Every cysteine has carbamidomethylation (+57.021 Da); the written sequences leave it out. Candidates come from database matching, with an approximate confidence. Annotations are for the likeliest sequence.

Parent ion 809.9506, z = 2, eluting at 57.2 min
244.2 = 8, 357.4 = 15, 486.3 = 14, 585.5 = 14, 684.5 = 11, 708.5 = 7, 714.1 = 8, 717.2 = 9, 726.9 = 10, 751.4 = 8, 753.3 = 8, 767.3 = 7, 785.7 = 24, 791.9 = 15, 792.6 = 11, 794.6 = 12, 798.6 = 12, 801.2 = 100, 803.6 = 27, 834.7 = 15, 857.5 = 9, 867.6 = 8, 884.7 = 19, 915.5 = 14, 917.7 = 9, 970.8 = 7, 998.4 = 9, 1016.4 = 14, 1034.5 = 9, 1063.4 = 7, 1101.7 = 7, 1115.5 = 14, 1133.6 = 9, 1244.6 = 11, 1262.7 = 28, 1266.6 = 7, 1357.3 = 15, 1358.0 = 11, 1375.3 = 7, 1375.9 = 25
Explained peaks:
m/z 244.2: y2
m/z 357.4: y3
m/z 486.3: y4
m/z 585.5: y5
m/z 684.5: y6
m/z 785.7: y7
m/z 884.7: y8
m/z 834.7: b7
m/z 1034.5: b9
m/z 1133.6: b10
m/z 1262.7: b11
m/z 1375.9: b12
m/z 867.6: y8-NH3
m/z 917.7: b8-H2O
m/z 1358.0: b12-H2O
m/z 801.2: precursor-H2O++
Rank 1: EELYSLVTVVEIPK (99%)
PTMs: none
Theoretical neutral mass: 1617.8865 Da
Error: +0.1 ppm
Share of listed intensity explained: 56%
Bond coverage: 7 of 13
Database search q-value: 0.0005
Measured neutral mass: 1617.887 Da
Residues the ladder does not order: E1-L6, P13-K14

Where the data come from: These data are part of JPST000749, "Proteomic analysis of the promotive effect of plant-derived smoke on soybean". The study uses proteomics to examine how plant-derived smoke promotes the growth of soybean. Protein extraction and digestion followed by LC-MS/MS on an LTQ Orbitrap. Protease used: trypsin. Instrument used: LTQ Orbitrap. MS2 resolution: low (0.5 m/z tolerance).